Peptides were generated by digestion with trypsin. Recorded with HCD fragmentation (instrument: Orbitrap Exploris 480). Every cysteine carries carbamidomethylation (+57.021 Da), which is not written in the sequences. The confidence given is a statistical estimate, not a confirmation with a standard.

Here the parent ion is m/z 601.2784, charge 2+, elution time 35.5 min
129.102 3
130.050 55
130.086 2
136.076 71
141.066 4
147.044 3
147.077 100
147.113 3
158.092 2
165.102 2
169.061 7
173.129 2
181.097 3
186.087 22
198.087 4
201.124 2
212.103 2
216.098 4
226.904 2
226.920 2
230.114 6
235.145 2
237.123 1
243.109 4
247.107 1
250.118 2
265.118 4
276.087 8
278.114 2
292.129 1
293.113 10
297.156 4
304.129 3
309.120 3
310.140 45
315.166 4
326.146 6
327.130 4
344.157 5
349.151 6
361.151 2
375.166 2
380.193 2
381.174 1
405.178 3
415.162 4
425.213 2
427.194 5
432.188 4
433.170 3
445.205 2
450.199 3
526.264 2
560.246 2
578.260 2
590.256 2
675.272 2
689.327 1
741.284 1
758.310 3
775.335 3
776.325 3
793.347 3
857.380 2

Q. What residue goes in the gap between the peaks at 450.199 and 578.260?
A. Taking the difference yields 128.061, in agreement with glutamine (Q), residue mass 128.059.

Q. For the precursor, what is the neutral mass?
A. A neutral mass of 1200.542 Da follows from (m/z − 1.00728) × 2.

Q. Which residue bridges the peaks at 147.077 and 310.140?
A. A residue mass of 163.063, that of tyrosine (Y), matches the observed gap of 163.063.

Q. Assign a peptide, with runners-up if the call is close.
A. ANYTQNTVYQ
P(correct): 99%
Close rivals: none

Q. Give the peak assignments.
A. y1 at 147.08, y2 at 310.14, b2 at 186.09, b3 at 349.15, b4 at 450.20, b5 at 578.26, b7 at 793.35, y1-17 at 130.05, y2-18 at 292.13, y2-17 at 293.11, b2-17 at 169.06, b4-18 at 432.19, b4-17 at 433.17, b5-18 at 560.25, b6-17 at 675.27, b7-18 at 775.34, b7-17 at 776.33, a2 at 158.09, internal-TV-28 at 173.13, internal-NT-18 at 198.09, internal-TV at 201.12, internal-TQ-18 at 212.10, internal-NT at 216.10, internal-TQ at 230.11, internal-YT-28 at 237.12, internal-QN at 243.11, internal-YT-18 at 247.11, internal-NY-28 at 250.12, internal-YT at 265.12, internal-NY at 278.11, internal-NTV-18 at 297.16, internal-NTV at 315.17, internal-TQN-18 at 326.15, internal-TQN at 344.16, internal-TQNT at 445.21, imm Y at 136.08

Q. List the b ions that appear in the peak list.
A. b2, b3, b4, b5 and b7.

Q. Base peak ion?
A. The signal at m/z 147.077 corresponds to y1, namely the last residue (Q), charge 1+.